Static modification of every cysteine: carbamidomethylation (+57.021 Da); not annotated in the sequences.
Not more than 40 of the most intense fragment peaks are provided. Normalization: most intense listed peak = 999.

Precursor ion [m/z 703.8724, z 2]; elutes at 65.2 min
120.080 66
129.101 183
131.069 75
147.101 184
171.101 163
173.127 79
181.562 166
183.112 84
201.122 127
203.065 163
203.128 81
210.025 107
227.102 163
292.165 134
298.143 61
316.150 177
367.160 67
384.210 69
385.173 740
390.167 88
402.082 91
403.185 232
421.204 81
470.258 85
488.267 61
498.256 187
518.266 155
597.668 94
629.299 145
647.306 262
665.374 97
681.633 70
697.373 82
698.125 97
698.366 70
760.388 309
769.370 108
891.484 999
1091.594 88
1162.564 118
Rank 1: SDISIPEYKELL
Probability: 0.99
Modified residues: none | Chemical formula: C64H103N13O22 | Calculated monoisotopic mass: 1405.7341 Da | Mass error: -2.7 ppm | Share of listed intensity explained: 64% | Backbone bonds with an ion: 6 of 11 | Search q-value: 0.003 | From protein: Mammaglobin-B (SCGB2A1, O75556) | Location: 35-46 | Protein's organism: Homo sapiens
Peak assignments:
120.080 66 none
129.101 183 none
131.069 75 none
147.101 184 none
171.101 163 none
173.127 79 int IS-CO
181.562 166 none
183.112 84 int IS-H2O
201.122 127 int IS
203.065 163 b2
203.128 81 none
210.025 107 none
227.102 163 int PE
292.165 134 int YK
298.143 61 b3-H2O
316.150 177 b3
367.160 67 none
384.210 69 none
385.173 740 b4-H2O
390.167 88 int PEY
402.082 91 none
403.185 232 b4
421.204 81 none
470.258 85 none
488.267 61 none
498.256 187 b5-H2O
518.266 155 none
597.668 94 none
629.299 145 none
647.306 262 int PEYKE
665.374 97 y5
681.633 70 none
697.373 82 none
698.125 97 none
698.366 70 none
760.388 309 int PEYKEL
769.370 108 none
891.484 999 y7
1091.594 88 y9
1162.564 118 b10

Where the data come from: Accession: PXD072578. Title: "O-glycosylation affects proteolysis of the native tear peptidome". The sample is from Homo sapiens. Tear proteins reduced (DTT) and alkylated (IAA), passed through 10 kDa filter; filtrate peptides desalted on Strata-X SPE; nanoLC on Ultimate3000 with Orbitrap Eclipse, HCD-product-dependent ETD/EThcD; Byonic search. Experimental condition: material: tear fluid; extract: endogenous peptides (10 kDa filtrate). Protease digestion: not performed. The peptide ions were fragmented by HCD; the mass spectrometer was Orbitrap Eclipse.